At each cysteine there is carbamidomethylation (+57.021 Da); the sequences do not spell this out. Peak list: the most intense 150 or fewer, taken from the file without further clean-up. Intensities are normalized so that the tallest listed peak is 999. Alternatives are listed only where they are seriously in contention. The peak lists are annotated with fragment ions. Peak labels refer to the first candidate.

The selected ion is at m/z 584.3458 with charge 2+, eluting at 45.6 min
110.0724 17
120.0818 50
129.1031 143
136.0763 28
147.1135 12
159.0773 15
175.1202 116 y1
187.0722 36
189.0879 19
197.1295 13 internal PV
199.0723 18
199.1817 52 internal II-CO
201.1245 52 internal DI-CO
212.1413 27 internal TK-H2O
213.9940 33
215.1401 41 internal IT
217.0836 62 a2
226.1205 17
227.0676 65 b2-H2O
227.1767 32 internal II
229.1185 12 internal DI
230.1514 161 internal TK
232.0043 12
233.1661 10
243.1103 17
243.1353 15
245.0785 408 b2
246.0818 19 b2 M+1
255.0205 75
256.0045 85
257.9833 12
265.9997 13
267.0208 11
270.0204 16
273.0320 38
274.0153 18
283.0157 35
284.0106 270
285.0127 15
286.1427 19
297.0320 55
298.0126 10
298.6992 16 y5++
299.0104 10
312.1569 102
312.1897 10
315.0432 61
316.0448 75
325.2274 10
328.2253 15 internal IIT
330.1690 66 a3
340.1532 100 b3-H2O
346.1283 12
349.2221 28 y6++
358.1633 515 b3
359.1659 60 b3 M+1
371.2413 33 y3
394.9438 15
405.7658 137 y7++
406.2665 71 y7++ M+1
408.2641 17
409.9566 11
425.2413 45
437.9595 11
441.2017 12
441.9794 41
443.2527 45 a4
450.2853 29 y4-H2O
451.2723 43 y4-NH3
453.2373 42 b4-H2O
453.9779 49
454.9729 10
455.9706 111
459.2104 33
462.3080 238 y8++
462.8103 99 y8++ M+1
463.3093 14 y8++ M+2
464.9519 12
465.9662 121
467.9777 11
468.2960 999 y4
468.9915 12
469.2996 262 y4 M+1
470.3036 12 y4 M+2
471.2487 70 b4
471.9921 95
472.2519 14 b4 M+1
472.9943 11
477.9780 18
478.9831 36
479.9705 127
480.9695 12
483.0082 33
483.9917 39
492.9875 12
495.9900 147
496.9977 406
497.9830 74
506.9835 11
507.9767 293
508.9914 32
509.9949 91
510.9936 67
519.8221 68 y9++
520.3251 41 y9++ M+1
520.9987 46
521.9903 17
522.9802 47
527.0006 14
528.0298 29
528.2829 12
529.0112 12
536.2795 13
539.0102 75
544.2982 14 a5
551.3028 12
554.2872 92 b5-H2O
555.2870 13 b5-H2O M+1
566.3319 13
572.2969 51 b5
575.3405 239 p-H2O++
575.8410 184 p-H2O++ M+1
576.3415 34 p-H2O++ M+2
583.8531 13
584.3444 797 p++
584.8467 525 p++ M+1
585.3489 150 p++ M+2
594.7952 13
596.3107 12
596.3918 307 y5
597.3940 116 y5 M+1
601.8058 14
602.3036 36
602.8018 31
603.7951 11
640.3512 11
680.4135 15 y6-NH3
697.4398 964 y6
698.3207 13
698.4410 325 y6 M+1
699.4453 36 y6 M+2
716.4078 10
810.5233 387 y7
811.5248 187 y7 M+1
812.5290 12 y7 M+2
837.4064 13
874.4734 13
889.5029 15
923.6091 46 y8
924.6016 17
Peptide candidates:
1) EDIITKPPVR (0.99)
Mods: none | Theoretical neutral mass: 1166.6659 Da | Share of listed intensity explained: 69% | Source protein: Cytoplasmic dynein 1 light intermediate chain 1 (DYNC1LI1, Q9Y6G9) | Position in protein: 350-359 | Taxon: Homo sapiens | Order taken from the database: P8-V9

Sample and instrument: Organism: Homo sapiens. Spectra were acquired by HCD fragmentation.